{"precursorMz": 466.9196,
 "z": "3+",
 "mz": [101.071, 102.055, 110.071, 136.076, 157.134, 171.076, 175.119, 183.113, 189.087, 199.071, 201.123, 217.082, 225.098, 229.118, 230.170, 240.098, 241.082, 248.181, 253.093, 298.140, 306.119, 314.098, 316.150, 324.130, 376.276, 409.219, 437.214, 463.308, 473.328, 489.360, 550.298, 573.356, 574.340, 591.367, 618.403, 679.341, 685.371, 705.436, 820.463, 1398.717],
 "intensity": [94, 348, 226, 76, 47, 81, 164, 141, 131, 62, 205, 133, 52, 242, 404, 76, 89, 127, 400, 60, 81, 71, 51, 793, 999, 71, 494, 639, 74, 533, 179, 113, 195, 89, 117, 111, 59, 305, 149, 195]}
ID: DHALLEEQSK[TMT6plex]
Assignment confidence: 99%
Runners-up: none
PTMs: a TMT 6/10/11-plex tag on K10 | Elemental formula: C57[13C]4H100N15[15N]O21 | Share of listed intensity explained: 62% | Cleavages seen: 8 of 9 | Order not shown by the fragments: D1-H2
Fragment matches: 376.276: y1+ | 324.130: b3+ | 463.308: y2+ | 437.214: b4+ | 230.170: tag ion | 253.093: b2+ | 102.055: imm E | 110.071: imm H | 574.340: y3-NH3+ | 550.298: b5+ | 573.356: y3-H2O+ | 679.341: b6+ | 101.071: imm Q | 591.367: y3+ | 306.119: b3-H2O+ | 409.219: a4+ | 225.098: a2+

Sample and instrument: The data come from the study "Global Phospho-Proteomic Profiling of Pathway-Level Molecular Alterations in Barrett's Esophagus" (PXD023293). The sample analysed here came from Homo sapiens. Sample details: material: esophageal biopsy; multiplexed: Barrett's esophagus, paired adjacent normal and non-Barrett's control biopsies. Proteins were subjected to digestion with trypsin. The mass spectrometer was Q Exactive HF-X. Fragments with a clear isotope pattern were recalculated as singly charged ions.